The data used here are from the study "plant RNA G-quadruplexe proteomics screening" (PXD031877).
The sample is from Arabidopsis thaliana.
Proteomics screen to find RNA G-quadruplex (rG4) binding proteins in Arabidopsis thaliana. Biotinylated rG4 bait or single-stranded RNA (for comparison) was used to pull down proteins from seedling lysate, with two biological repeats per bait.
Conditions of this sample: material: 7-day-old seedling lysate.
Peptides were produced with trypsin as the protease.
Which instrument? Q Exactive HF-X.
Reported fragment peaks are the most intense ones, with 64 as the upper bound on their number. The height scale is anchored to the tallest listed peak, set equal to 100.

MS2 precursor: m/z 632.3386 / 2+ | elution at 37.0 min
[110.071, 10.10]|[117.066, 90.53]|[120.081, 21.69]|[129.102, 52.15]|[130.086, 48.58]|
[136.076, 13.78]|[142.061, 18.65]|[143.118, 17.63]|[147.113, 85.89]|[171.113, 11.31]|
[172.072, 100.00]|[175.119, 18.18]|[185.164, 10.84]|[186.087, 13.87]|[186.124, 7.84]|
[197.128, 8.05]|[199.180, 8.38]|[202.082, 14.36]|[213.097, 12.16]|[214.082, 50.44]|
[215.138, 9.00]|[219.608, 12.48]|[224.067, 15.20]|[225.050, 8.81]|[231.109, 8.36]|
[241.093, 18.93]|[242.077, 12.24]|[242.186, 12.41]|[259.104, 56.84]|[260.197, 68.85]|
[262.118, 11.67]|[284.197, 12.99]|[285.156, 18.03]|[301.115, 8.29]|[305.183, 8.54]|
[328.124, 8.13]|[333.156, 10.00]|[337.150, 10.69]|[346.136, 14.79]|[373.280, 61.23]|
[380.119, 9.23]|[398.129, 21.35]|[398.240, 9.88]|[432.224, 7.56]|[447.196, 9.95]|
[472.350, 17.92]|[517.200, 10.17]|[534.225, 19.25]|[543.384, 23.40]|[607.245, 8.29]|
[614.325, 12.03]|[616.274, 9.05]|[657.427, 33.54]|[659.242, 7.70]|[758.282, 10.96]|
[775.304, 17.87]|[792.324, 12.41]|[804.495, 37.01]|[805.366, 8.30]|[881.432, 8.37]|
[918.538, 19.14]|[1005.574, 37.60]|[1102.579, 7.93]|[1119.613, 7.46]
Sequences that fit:
- (cam)-SNSNFNAVILK [80%]
Precursor neutral mass: 1262.663 Da
Fragment assignments: 117.066 [a1], 120.081 [imm F], 129.102 [y1-H2O], 130.086 [y1-NH3], 143.118 [internal-AV-CO], 147.113 [y1], 171.113 [internal-AV], 186.087 [internal-NA], 202.082 [internal-NS], 231.109 [a2], 241.093 [b2-H2O], 242.077 [b2-NH3], 242.186 [y2-H2O], 259.104 [b2], 260.197 [y2], 262.118 [internal-NF], 284.197 [internal-AVI], 285.156 [internal-NAV], 328.124 [b3-H2O], 333.156 [internal-FNA], 346.136 [b3], 373.280 [y3], 398.240 [internal-NAVI], 432.224 [internal-FNAV], 447.196 [internal-NFNA], 472.350 [y4], 543.384 [y5], 607.245 [b5], 657.427 [y6], 775.304 [b7-NH3], 792.324 [b7], 804.495 [y7], 918.538 [y8], 1005.574 [y9], 1102.579 [y10-NH3], 1119.613 [y10]